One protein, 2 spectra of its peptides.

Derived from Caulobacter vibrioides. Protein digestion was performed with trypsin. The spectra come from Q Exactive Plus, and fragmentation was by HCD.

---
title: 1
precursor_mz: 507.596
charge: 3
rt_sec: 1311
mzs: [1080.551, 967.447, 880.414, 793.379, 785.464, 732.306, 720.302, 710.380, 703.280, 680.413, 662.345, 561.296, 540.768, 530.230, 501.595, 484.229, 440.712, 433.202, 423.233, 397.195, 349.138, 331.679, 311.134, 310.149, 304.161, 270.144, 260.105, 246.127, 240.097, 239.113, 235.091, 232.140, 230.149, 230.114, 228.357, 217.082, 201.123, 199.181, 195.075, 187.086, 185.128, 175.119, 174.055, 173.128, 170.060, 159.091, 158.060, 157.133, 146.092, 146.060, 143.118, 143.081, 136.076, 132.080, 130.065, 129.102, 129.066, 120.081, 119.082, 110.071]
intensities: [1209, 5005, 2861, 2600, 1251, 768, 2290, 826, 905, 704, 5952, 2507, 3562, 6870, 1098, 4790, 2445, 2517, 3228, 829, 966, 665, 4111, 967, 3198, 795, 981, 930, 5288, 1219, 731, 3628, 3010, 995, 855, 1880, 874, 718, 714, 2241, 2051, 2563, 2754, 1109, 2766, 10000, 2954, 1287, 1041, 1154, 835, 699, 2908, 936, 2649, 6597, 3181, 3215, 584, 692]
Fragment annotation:
  175.119 y1
  304.161 y2
  433.202 y3
  561.296 y4
  662.345 y5
  331.679 y5²⁺
  793.379 y6
  397.195 y6²⁺
  880.414 y7
  440.712 y7²⁺
  967.447 y8
  484.229 y8²⁺
  540.768 y9²⁺
  239.113 b2-H2O
  240.097 b2-NH3
  310.149 b3-H2O
  311.134 b3-NH3
  423.233 b4-H2O
  710.380 b7-H2O
  501.595 p-H2O³⁺
  157.133 int AI-CO
  173.128 int IS-CO
  185.128 int AI
  201.123 int IS
  230.149 int TK
Putative peptide: QQAIISSMTKEER 99%

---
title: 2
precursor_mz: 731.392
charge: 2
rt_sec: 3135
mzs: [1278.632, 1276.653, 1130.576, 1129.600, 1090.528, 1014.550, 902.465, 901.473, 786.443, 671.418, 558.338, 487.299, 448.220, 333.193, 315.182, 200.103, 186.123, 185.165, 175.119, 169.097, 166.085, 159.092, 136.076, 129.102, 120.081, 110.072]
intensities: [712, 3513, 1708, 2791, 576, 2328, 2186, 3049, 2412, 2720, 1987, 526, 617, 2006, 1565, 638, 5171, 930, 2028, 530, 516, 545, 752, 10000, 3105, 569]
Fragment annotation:
  175.119 y1
  487.299 y4
  558.338 y5
  671.418 y6
  786.443 y7
  901.473 y8
  1014.550 y9
  1129.600 y10
  1276.653 y11
  186.123 b2
  333.193 b3
  448.220 b4
  169.097 b2-NH3
  315.182 b3-H2O
  200.103 int AQ
  120.081 immonium F
Putative peptide: GKFDLDDLAAQLR 99%

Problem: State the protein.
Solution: Signal recognition particle protein (srp, A0A0H3CCF4).

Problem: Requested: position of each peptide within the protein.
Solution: GKFDLDDLAAQLR (327-339), QQAIISSMTKEER (377-389).

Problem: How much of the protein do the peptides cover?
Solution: Residues covered: 26; residues in the protein: 508; coverage: 5%.